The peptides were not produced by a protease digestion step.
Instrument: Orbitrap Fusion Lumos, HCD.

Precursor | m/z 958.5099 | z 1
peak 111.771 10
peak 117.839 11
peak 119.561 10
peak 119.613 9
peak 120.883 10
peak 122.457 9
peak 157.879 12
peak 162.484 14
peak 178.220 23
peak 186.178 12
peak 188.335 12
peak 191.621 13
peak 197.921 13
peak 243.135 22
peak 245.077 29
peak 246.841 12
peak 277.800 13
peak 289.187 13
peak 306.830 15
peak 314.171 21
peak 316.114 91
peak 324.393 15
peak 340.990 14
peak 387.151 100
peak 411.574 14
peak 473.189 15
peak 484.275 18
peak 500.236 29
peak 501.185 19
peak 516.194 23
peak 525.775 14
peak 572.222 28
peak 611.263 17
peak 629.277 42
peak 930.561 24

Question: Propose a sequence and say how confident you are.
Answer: DEAALEVVL
Confidence in the match: 98%

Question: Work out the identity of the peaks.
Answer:
- internal-LE, 243.135
- b2, 245.077
- internal-ALE, 314.171
- b3, 316.114
- b4, 387.151
- b5, 500.236
- b6-H2O, 611.263
- b6, 629.277

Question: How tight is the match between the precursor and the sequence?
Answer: With a calculated m/z of 958.5092, the error comes to +0.8 ppm.